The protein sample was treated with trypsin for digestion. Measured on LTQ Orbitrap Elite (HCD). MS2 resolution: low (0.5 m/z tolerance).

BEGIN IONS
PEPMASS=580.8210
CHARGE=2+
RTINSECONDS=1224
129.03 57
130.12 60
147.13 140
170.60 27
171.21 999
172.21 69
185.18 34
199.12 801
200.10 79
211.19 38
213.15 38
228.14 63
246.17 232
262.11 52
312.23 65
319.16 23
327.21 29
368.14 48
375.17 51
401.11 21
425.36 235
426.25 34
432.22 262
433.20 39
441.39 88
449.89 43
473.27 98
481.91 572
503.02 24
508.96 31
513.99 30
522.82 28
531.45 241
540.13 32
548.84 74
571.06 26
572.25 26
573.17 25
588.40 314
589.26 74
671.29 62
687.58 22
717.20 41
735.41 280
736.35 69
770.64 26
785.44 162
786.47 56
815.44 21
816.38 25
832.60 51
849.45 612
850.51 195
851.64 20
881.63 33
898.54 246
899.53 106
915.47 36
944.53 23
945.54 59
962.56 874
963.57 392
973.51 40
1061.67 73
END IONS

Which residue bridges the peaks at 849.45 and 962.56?
The gap is 113.11, which matches leucine or isoleucine (L/I), residue mass 113.08.

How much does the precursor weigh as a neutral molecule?
1159.627 Da; that is (m/z − 1.00728) times 2.

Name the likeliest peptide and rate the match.
VVLNM(+15.99)GVGEVK (0.99)

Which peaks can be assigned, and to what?
  147.13 y1 +K
  246.17 y2 +V
  375.17 y3 +E
  432.22 y4 +G
  588.40 y6 +GV
  735.41 y7 +M(+15.99)
  849.45 y8 +N
  425.36 y8++
  962.56 y9 +L
  481.91 y9++
  1061.67 y10 +V
  199.12 b2 +VV
  312.23 b3 +L
  786.47 b8
  915.47 b9 +E
  130.12 y1-NH3
  228.14 y2-H2O
  944.53 y9-H2O
  945.54 y9-NH3
  898.54 b9-NH3
  171.21 a2
  531.45 y5 or y10++
  433.20 y4 13C
  589.26 y6 13C
  736.35 y7 13C
  850.51 y8 13C
  899.53 b9-NH3 13C
  963.57 y9 13C

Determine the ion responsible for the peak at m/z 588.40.
m/z 588.40: y6, the last 6 residues (GVGEVK), charge 1+.

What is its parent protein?
Large ribosomal subunit protein uL5 (rplE, B8I7Z1, Ruminiclostridium cellulolyticum), residues 34 to 44.

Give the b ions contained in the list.
b2, b3, b8 and b9.